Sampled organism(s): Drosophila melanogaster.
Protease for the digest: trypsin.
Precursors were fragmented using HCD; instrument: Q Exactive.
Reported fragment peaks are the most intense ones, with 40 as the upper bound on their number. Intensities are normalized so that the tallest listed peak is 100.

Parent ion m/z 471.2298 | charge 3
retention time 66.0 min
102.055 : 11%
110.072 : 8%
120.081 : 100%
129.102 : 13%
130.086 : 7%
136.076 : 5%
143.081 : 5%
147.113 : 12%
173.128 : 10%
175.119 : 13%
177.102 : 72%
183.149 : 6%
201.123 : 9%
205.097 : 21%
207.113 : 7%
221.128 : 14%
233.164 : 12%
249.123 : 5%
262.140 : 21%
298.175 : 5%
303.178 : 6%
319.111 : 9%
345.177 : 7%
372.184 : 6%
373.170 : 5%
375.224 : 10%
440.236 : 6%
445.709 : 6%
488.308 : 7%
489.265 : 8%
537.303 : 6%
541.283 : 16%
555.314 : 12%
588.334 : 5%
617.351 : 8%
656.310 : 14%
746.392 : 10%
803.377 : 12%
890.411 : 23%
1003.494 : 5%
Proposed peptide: GFGFLSFDTHQR
Confidence: near certain, 99%
Modified residues: none
Calculated monoisotopic mass: 1410.6680 Da
Precursor mass error: -0.3 ppm
Neutral mass: 1410.668 Da
Stretches of unproven order: G1-F2, G3-F4
Peak annotations: 110.072 -> imm(H) | 120.081 -> imm(F) | 173.128 -> internal-LS-CO | 175.119 -> y1 | 177.102 -> a2 | 201.123 -> internal-LS | 205.097 -> b2 | 262.140 -> y4-H2O++ | 303.178 -> y2 | 440.236 -> y3 | 445.709 -> y7++ | 541.283 -> y4 | 656.310 -> y5 | 803.377 -> y6 | 890.411 -> y7 | 1003.494 -> y8